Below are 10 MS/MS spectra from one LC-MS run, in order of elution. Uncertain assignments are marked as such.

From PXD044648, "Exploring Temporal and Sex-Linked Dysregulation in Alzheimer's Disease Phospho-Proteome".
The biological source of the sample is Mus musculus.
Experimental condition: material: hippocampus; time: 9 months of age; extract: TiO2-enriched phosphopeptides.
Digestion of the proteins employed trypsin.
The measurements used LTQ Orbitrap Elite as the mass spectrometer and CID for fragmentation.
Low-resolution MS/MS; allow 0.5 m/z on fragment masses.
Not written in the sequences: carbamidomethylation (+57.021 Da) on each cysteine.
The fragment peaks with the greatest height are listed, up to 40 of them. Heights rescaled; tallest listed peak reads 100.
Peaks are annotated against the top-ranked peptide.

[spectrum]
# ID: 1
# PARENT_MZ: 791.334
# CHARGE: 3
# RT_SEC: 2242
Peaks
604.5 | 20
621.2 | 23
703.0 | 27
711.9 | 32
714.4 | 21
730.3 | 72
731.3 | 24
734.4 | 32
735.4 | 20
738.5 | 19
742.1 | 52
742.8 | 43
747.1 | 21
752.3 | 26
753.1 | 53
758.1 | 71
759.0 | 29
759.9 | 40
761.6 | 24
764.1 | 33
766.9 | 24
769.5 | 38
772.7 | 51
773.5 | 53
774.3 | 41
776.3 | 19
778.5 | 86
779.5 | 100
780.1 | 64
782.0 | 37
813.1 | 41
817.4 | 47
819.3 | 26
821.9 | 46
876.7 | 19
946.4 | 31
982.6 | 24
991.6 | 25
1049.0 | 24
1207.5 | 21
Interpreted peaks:
| m/z | ion |
|---|---|
| 730.3 | y6+ |
| 817.4 | y7+ |
| 946.4 | y8+ |
| 1207.5 | y10+ |
| 604.5 | y10++ |
| 711.9 | y12++ |
| 776.3 | y13++ |
| 819.3 | y14++ |
| 876.7 | y15++ |
| 621.2 | b5+ |
| 778.5 | b13++ |
| 821.9 | b14++ |
| 991.6 | b17++ |
| 1049.0 | b18++ |
| 703.0 | y12-H2O++ |
| 766.9 | y13-H2O++ |
| 982.6 | b17-H2O++ |
| 731.3 | y6+ 13C |
Putative IDs:
* RSS[Phospho]PINSQSQTCESPNQDTR (fair)
* RS[Phospho]SPINSQSQTCESPNQDTR (speculative)
* RSSPINSQS[Phospho]QTCESPNQDTR (speculative)
Protein's organism: Mus musculus

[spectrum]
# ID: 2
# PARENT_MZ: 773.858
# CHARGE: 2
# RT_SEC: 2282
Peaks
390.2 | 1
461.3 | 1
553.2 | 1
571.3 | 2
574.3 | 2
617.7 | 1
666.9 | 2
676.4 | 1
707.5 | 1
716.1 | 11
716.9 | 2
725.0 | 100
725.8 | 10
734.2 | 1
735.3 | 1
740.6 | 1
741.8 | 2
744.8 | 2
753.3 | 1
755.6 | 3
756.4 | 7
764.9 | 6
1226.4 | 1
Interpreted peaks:
| m/z | ion |
|---|---|
| 666.9 | y12++ |
| 725.0 | p-H3PO4++ |
| 764.9 | p-H2O++ |
Putative IDs:
* TLTSGS[Phospho]RESNISSK (speculative)
* TLTS[Phospho]GSRESNISSK (speculative)
* TLT[Phospho]SGSRESNISSK (speculative)
* TLTSGSRES[Phospho]NISSK (speculative)

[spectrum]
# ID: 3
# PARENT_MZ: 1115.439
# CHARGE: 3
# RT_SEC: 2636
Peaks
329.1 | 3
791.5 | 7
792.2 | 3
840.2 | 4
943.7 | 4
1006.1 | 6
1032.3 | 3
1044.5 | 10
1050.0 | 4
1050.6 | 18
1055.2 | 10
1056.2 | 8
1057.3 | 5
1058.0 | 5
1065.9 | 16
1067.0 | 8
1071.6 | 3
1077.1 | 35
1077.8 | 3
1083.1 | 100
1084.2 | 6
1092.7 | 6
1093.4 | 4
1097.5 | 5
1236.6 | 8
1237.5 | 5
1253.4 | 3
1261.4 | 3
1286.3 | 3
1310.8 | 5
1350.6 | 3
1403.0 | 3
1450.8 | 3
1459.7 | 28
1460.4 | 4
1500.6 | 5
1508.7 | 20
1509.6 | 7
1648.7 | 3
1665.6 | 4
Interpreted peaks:
| m/z | ion |
|---|---|
| 329.1 | y3+ |
| 1055.2 | y19++ |
| 1077.8 | y29+++ |
| 1050.6 | b9+ |
| 1236.6 | b11+ |
| 1665.6 | b15+ |
| 1350.6 | b23++ |
| 1508.7 | b27++ |
| 1403.0 | y26-H3PO4++ |
| 1648.7 | b15-NH3+ |
| 1459.7 | b27-H3PO4++ |
| 1083.1 | p-H3PO4+++ |
| 1237.5 | b11+ 13C |
Putative IDs:
* LSLQHTQQNADGQEDGES[Phospho]ERNS[Phospho]DGSGDPGR (tentative)
* LSLQHTQQNADGQEDGES[Phospho]ERNSDGS[Phospho]GDPGR (speculative)
* LSLQHTQQNADGQEDGESERNS[Phospho]DGS[Phospho]GDPGR (speculative)
Protein's organism: Mus musculus

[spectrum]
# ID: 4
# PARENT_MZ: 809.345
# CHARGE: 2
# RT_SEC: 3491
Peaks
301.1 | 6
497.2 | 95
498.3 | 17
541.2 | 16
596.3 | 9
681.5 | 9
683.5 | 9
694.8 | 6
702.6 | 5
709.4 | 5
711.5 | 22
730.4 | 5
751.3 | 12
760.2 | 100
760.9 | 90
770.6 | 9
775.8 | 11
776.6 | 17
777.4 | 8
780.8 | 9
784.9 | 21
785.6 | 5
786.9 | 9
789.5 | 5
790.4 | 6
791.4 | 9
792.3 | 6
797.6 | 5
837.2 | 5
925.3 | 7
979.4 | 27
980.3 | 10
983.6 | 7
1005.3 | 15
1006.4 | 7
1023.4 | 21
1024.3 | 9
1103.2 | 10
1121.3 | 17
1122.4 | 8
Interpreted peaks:
| m/z | ion |
|---|---|
| 301.1 | y3+ |
| 497.2 | y5+ |
| 596.3 | y6+ |
| 683.5 | y7+ |
| 979.4 | y9+ |
| 694.8 | y12++ |
| 730.4 | y13++ |
| 1121.3 | b10+ |
| 681.5 | y13-H3PO4++ |
| 541.2 | b6-H3PO4+ |
| 837.2 | b8-H3PO4+ |
| 1023.4 | b10-H3PO4+ |
| 1103.2 | b10-H2O+ |
| 760.2 | p-H3PO4++ |
| 498.3 | y5+ 13C |
| 980.3 | y9+ 13C |
| 1024.3 | b10-H3PO4+ 13C |
| 1122.4 | b10+ 13C |
Putative IDs:
* SAAES[Phospho]IS[Phospho]ESVPVGPK (fair)
* SAAES[Phospho]ISES[Phospho]VPVGPK (speculative)
* S[Phospho]AAESIS[Phospho]ESVPVGPK (speculative)
Protein's organism: Mus musculus

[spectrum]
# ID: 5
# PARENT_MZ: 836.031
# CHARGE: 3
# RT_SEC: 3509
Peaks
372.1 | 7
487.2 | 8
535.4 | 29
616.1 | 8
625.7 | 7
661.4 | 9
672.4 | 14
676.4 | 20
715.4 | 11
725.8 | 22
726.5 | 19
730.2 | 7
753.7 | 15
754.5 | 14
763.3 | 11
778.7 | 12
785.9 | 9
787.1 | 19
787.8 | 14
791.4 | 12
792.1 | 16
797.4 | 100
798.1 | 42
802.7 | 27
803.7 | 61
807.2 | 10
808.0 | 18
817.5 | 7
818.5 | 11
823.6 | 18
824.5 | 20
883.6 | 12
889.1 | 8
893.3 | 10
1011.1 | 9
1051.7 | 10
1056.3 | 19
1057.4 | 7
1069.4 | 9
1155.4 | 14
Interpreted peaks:
| m/z | ion |
|---|---|
| 372.1 | y3+ |
| 487.2 | y4+ |
| 616.1 | y5+ |
| 715.4 | y6+ |
| 1069.4 | y10+ |
| 535.4 | y10++ |
| 625.7 | y11++ |
| 676.4 | y12++ |
| 725.8 | y13++ |
| 807.2 | y14++ |
| 889.1 | y15++ |
| 730.2 | b6+ |
| 893.3 | b7+ |
| 1056.3 | b8+ |
| 1155.4 | b9+ |
| 798.1 | y14-H2O++ |
| 803.7 | p-H3PO4+++ |
| 1057.4 | b8+ 13C |
Putative IDs:
* TQDQQEYYVTT[Phospho]PGAEVEDPQK (fair)
* TQDQQEYYVT[Phospho]TPGAEVEDPQK (speculative)
Protein's organism: Mus musculus

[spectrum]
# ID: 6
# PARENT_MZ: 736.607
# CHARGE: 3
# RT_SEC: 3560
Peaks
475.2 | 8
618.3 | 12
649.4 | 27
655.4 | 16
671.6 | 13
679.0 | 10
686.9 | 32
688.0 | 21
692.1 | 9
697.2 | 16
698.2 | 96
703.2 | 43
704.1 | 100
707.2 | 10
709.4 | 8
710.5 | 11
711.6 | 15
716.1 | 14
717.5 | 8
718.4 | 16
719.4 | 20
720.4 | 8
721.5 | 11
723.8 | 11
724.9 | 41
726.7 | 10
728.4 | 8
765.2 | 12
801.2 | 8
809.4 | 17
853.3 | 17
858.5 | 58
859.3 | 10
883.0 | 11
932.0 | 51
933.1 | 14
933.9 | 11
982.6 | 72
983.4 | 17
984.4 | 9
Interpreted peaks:
| m/z | ion |
|---|---|
| 801.2 | y6+ |
| 765.2 | y11++ |
| 858.5 | y13++ |
| 932.0 | y14++ |
| 703.2 | y6-H3PO4+ |
| 809.4 | y13-H3PO4++ |
| 883.0 | y14-H3PO4++ |
| 475.2 | b4-H2O+ |
| 853.3 | b14-H3PO4++ |
| 655.4 | b11-H3PO4++ or y15+++ |
| 982.6 | y15++ or b16-H3PO4++ |
| 704.1 | p-H3PO4+++ |
Putative IDs:
* DETFGEYRS[Phospho]LES[Phospho]DNEEK (fair)
* DETFGEY[Phospho]RSLES[Phospho]DNEEK (speculative)
Protein's organism: Mus musculus

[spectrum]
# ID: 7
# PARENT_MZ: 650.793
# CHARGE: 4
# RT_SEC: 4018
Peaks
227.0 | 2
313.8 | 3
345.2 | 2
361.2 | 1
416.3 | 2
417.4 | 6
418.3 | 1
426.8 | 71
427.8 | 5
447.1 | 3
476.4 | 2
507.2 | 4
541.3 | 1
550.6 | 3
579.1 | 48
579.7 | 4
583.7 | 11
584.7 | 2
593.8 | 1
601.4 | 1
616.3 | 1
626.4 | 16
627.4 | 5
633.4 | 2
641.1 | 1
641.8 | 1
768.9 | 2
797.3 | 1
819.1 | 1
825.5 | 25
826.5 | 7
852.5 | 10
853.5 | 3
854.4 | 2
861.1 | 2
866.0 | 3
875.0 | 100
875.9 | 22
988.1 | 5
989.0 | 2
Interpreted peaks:
| m/z | ion |
|---|---|
| 626.4 | y6+ |
| 313.8 | y6++ |
| 852.5 | y8+ |
| 476.4 | y9++ |
| 579.7 | y16+++ |
| 825.5 | b14++ |
| 875.0 | b15++ |
| 866.0 | b15-H2O++ |
| 426.8 | y12+++ or y8++ |
| 583.7 | b15+++ or b16-H3PO4+++ |
| 627.4 | y6+ 13C |
| 853.5 | y8+ 13C |
Putative IDs:
* KGSS[Phospho]EES[Phospho]VDEDRGLVPEPLPTAK (speculative)
* KGS[Phospho]SEES[Phospho]VDEDRGLVPEPLPTAK (speculative)
* KGS[Phospho]S[Phospho]EESVDEDRGLVPEPLPTAK (speculative)
Protein's organism: Mus musculus

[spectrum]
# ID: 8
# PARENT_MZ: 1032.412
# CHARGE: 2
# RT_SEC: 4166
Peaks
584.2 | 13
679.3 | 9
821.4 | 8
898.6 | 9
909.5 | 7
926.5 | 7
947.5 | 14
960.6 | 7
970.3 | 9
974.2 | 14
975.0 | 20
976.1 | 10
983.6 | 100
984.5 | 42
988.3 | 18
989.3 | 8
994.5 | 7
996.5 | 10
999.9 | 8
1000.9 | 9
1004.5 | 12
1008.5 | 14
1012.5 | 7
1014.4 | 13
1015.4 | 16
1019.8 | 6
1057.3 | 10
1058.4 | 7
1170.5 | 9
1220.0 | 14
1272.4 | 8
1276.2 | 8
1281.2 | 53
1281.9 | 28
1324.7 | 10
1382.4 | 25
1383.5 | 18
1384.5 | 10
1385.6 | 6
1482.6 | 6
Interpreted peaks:
| m/z | ion |
|---|---|
| 679.3 | y6+ |
| 970.3 | y8+ |
| 1057.3 | y9+ |
| 1170.5 | y10+ |
| 1382.4 | y12+ |
| 947.5 | y16++ |
| 898.6 | y16-H3PO4++ |
| 584.2 | b6-H3PO4+ |
| 909.5 | b9-H3PO4+ |
| 996.5 | b10-H3PO4+ |
| 983.6 | p-H3PO4++ |
| 1058.4 | y9+ 13C |
| 1383.5 | y12+ 13C |
Putative IDs:
* GISQS[Phospho]EPDLSCMTANMDK (tentative)
* GIS[Phospho]QSEPDLSCMTANMDK (speculative)
Protein's organism: Mus musculus

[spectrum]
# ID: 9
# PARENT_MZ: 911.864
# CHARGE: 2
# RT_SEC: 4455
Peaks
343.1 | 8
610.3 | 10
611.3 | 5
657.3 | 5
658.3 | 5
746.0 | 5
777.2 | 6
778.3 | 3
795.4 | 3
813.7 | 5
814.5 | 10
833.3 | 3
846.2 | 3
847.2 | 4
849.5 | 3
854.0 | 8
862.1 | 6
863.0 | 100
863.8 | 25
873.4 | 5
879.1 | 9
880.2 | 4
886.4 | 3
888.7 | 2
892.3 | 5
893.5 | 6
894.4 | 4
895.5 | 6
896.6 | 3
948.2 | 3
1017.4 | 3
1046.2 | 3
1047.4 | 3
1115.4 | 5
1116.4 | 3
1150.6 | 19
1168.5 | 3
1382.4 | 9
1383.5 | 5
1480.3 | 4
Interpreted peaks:
| m/z | ion |
|---|---|
| 343.1 | y3+ |
| 610.3 | y6+ |
| 777.2 | y7+ |
| 892.3 | y8+ |
| 1046.2 | b9+ |
| 1480.3 | b13+ |
| 833.3 | b8-H3PO4+ |
| 948.2 | b9-H3PO4+ |
| 1115.4 | b10-H3PO4+ |
| 1382.4 | b13-H3PO4+ |
| 863.0 | p-H3PO4++ |
| 611.3 | y6+ 13C |
| 778.3 | y7+ 13C |
| 1116.4 | b10-H3PO4+ 13C |
| 1383.5 | b13-H3PO4+ 13C |
Putative IDs:
* FSIGS[Phospho]DEDDS[Phospho]PGLPVK (tentative)
* FS[Phospho]IGSDEDDS[Phospho]PGLPVK (tentative)
Protein's organism: Mus musculus

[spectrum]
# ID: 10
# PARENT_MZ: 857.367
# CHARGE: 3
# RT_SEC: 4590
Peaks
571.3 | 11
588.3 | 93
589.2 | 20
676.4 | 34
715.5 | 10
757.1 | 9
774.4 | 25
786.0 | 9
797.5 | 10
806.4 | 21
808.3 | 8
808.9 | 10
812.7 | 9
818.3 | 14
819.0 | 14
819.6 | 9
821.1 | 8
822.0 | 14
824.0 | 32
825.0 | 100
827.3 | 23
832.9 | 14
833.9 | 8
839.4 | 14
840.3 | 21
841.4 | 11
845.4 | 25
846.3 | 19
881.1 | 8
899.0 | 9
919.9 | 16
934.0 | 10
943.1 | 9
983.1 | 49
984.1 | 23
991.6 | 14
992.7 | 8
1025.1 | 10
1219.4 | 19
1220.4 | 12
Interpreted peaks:
| m/z | ion |
|---|---|
| 588.3 | y5+ |
| 774.4 | y6+ |
| 676.4 | y11++ |
| 919.9 | y15++ |
| 1219.4 | b11+ |
| 715.5 | b13++ |
| 899.0 | b16++ |
| 943.1 | b17-H3PO4++ |
| 983.1 | b17-H2O++ |
| 991.6 | b18-H3PO4++ |
| 571.3 | y5-NH3+ or y9++ |
| 806.4 | b15-H3PO4++ or y14-H3PO4++ |
| 825.0 | p-H3PO4+++ |
| 589.2 | y5+ 13C |
| 1220.4 | b11+ 13C |
Putative IDs:
* ATETAEEEDDQPLS[Phospho]LSWPTNTR (tentative)
* ATETAEEEDDQPLSLS[Phospho]WPTNTR (speculative)
Protein's organism: Mus musculus